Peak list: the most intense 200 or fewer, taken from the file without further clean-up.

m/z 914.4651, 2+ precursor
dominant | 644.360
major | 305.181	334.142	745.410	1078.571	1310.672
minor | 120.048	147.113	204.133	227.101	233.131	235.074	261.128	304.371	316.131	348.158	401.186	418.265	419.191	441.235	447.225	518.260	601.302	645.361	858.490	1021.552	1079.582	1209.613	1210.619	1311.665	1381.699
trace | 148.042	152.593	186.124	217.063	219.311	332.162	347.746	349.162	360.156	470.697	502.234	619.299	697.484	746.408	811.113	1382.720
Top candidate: VSM[+15.9949]LATMGYITPEITGK (0.60) / VSM[+15.9949]LATMGYITPELTGK (0.40)
Observed mass: 1826.916 Da
Fragment matches (top candidate):
ion	m/z
y1	147.11
y2-H2O	186.12
y2	204.13
internal SM[+15.9949]-H2O	217.06
internal PE	227.10
internal M[+15.9949]L-CO	233.13
internal SM[+15.9949]	235.07
internal M[+15.9949]L	261.13
y3	305.18
b3-H2O	316.13
internal M[+15.9949]LA	332.16
b3	334.14
internal SM[+15.9949]L	348.16
internal SM[+15.9949]L isotope	349.16
y4	418.27
internal SM[+15.9949]LA	419.19
internal ITPE	441.24
b4	447.23
b5	518.26
b6-H2O	601.30
y6	644.36
y6 isotope	645.36
y7	745.41
y7 isotope	746.41
y8	858.49
y9	1021.55
y10	1078.57
y10 isotope	1079.58
y11	1209.61
y11 isotope	1210.62
y12	1310.67
y12 isotope	1311.67
y13	1381.70

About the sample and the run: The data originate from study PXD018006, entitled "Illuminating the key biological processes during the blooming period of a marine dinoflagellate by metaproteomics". The sample comes from Prorocentrum donghaiense. Sample conditions: material: cells (field phytoplankton); setting: coastal sea, dinoflagellate bloom area; extract: tryptic peptides, high-pH reversed-phase fraction. Enzyme used for proteolysis: trypsin. Spectra from Q Exactive HF, fragmentation method HCD.